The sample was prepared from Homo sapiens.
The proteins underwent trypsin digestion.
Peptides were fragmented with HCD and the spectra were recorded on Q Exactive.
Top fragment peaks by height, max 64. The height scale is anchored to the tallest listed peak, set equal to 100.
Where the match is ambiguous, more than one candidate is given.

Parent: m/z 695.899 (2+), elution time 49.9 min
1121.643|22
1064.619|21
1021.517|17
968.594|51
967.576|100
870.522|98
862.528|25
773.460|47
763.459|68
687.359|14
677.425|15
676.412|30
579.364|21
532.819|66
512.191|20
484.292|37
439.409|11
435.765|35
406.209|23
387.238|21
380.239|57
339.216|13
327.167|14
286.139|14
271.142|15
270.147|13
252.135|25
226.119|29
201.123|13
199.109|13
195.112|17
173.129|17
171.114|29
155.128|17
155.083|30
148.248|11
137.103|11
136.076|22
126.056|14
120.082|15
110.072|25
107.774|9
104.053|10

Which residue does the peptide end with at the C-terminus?
It is arginine (R).

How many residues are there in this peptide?
Length: 14 residues.

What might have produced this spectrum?
1. TPAGPPPPPPPPLR, firm

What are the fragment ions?
579.36,y5
676.41,y6
773.46,y7
387.24,y7(2+)
870.52,y8
435.77,y8(2+)
967.58,y9
484.29,y9(2+)
1064.62,y10
532.82,y10(2+)
1121.64,y11
199.11,b2
270.15,b3
327.17,b4
252.14,b3-18
406.21,b5-18
171.11,a2
155.08,internal GP
195.11,internal PP
226.12,internal PAG

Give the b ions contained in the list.
b2, b3 and b4.

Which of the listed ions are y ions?
y5, y6, y7, y8, y9, y10 and y11.

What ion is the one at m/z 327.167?
The signal at m/z 327.167 corresponds to b4, namely the first 4 residues (TPAG), charge 1+.